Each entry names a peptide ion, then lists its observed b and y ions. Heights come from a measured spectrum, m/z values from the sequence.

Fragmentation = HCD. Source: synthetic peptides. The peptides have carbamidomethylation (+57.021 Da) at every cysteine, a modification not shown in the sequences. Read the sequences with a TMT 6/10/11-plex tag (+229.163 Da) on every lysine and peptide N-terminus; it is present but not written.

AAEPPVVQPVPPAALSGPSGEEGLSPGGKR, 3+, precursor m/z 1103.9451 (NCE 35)
175.1190	5	y1
301.2073	13	b1
372.2444	24	b2
415.7559	2	y6++
472.2979	1	y7++
500.8087	5	y8++
501.2870	100	b3
565.3300	2	y9++
589.3983	2	y3
598.3398	35	b4
646.4198	2	y4
658.3620	2	y11++
695.3926	3	b5
743.4725	16	y5
750.4044	6	y13++
778.9152	9	y14++
794.4610	82	b6
822.4312	7	y15++
830.5046	8	y6
878.9732	3	y16++
893.5294	53	b7
914.4918	4	y17++
943.5886	2	y7
950.0103	3	y18++
998.5367	15	y19++
1000.6101	16	y8
1021.5880	55	b8
1047.0631	84	y20++
1096.5973	2	y21++
1118.6407	5	b9
1129.6527	9	y9
1145.1237	3	y22++
1217.7091	21	b10
1258.6953	3	y10
1315.7168	5	y11
1402.7488	3	y12
1405.2742	4	y27++
1499.8015	14	y13
1556.8230	17	y14
1643.8550	21	y15
1756.9391	9	y16
1827.9762	6	y17
1899.0133	5	y18
1996.0660	11	y19

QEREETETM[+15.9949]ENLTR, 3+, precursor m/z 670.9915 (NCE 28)
175.1190	87	y1
276.1666	14	y2
322.1899	44	b3++
358.2288	9	b1
386.7112	34	b4++
389.2507	9	y3
390.1895	4	y6++
440.7133	12	y7++
451.2325	100	b5++
487.2714	17	b2
503.2936	41	y4
566.2776	99	b7++
616.8015	22	b8++
632.3362	17	y5
754.8405	44	b10++
762.8516	16	y12++
779.3716	5	y6
811.8619	22	b11++
868.4039	21	b12++
880.4193	16	y7
918.9278	33	b13++
1009.4619	9	y8
1110.5095	10	y9

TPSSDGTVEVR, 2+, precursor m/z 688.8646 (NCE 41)
175.1190	61	y1
274.1874	91	y2
331.2179	63	b1
403.2299	5	y3
502.2984	4	y4
515.3027	7	b3
602.3347	5	b4
603.3461	3	y5
660.3675	100	y6
717.3616	23	b5
774.3831	13	b6
775.3945	8	y7
862.4265	6	y8
875.4308	30	b7
949.4585	13	y9
974.4992	10	b8
1046.5112	61	y10
1103.5417	18	b9

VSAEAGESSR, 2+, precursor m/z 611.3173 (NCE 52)
175.1190	100	y1
262.1510	23	y2
329.2386	51	b1
349.1830	46	y3
416.2707	47	b2
478.2256	3	y4
487.3078	43	b3
535.2471	9	y5
606.2842	31	y6
616.3503	77	b4
687.3875	21	b5
735.3268	3	y7
744.4089	22	b6
806.3639	5	y8
873.4515	4	b7
893.3959	9	y9

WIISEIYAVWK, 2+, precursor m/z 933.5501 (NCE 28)
376.2757	100	y1
416.2495	26	b1
529.3336	48	b2
562.3550	64	y2
642.4177	60	b3
661.4235	29	y3
732.4606	37	y4
858.4922	51	b5
971.5764	44	b6
1008.6080	28	y6
1134.6396	33	b7
1205.6768	39	b8
1224.6826	58	y8
1304.7452	37	b9
1337.7666	68	y9
1450.8507	41	y10

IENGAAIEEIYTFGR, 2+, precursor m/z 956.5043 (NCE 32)
175.1190	39	y1
232.1404	10	y2
343.2543	100	b1
379.2088	12	y3
472.2969	86	b2
480.2565	17	y4
586.3398	35	b3
714.3984	49	b5
756.4039	53	y6
785.4355	77	b6
898.5195	52	b7
1014.4891	32	y8
1027.5621	45	b8
1127.5731	25	y9
1156.6047	66	b9
1198.6102	38	y10
1269.6888	59	b10
1326.6688	38	y12
1432.7521	19	b11
1440.7118	60	y13
1533.7998	7	b12
1569.7544	74	y14
1737.8896	17	b14